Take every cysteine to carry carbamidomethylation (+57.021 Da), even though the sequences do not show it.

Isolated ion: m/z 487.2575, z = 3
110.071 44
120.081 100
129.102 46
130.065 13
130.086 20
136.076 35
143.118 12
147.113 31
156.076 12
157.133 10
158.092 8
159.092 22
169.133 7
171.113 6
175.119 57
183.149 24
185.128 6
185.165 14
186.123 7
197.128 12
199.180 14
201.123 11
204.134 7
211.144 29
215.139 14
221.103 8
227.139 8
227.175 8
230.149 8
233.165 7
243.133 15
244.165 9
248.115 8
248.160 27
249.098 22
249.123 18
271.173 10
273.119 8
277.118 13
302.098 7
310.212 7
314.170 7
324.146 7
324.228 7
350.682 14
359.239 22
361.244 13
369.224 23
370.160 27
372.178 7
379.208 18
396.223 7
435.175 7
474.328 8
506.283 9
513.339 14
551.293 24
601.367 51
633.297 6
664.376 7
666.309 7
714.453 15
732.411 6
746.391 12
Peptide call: LQHWYEELLTK, 0.99
Modifications: none
Formula: C69H102N16O19
Calculated monoisotopic mass: 1458.7507 Da
Error: -0.0 ppm
Explained intensity: 27%
Cleavages seen: 6 of 10
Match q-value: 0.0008
Residues the ladder does not order: L1-H3, W4-Y5
Fragment annotation: 147.113 -> y_1, 248.160 -> y_2, 361.244 -> y_3, 474.328 -> y_4, 732.411 -> y_6, 379.208 -> b_3, 129.102 -> y_1-H2O, 130.086 -> y_1-NH3, 230.149 -> y_2-H2O, 372.178 -> int. EEL, 110.071 -> Imm-H, 136.076 -> Imm-Y, 159.092 -> Imm-W

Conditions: Species in the dataset: Spodoptera frugiperda and Trichoplusia ni. Conditions of this sample: strain: Sf21; material: cells; extract: tryptic peptides, high pH reversed-phase prefractionated; method: MaxQuant Andromeda peak list, HCD FTMS. Proteins were digested with trypsin. The peak lists were processed by MaxQuant, which moves fragments of known charge to their 1+ m/z.